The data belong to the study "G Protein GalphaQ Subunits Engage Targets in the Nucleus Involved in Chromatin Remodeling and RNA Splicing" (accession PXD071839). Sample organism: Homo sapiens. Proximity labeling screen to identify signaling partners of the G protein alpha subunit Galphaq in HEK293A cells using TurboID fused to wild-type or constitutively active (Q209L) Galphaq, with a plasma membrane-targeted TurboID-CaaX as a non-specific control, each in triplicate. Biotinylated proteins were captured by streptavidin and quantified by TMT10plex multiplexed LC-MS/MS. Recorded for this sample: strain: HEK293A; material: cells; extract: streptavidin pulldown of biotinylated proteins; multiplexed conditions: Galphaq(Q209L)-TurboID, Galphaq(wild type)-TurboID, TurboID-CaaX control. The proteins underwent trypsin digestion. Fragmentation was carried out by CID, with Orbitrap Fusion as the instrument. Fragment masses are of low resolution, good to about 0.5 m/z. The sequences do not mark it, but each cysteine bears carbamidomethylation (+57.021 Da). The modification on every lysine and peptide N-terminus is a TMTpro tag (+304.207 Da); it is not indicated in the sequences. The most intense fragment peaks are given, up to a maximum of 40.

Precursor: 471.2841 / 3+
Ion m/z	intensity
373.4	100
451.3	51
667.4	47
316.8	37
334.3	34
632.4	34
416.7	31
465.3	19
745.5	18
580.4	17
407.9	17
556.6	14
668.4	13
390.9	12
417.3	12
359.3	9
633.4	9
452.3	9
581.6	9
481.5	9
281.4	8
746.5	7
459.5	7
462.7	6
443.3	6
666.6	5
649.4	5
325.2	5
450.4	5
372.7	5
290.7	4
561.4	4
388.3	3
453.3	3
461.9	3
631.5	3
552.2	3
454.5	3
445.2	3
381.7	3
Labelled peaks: b4++ 373.4 | y1 451.3 | y3 667.4 | b3++ 316.8 | y3++ 334.3 | b3 632.4 | b5++ 416.7 | precursor-H2O+++ 465.3 | b4 745.5 | y2 580.4 | b5-H2O++ 407.9 | y3 13C 668.4 | y4++ 390.9 | b3 13C 633.4 | y1 13C 452.3 | y2 13C 581.6 | b6++ or y6-H2O++ 481.5 | b4 13C 746.5 | y3-H2O 649.4 | y2++ 290.7 | b2 561.4
Sequence: QQAISEK
Certainty: confident, 99%
Mods: only the fixed ones
Calculated mass: 1410.8328 Da
Error: -1.6 ppm
Backbone bonds with an ion: 5 of 6
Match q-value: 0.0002
Source protein: RNA polymerase II-associated protein 3 (RPAP3, Q9H6T3)
Position in protein: 280-286
Organism: Homo sapiens
Neutral mass: 1410.830 Da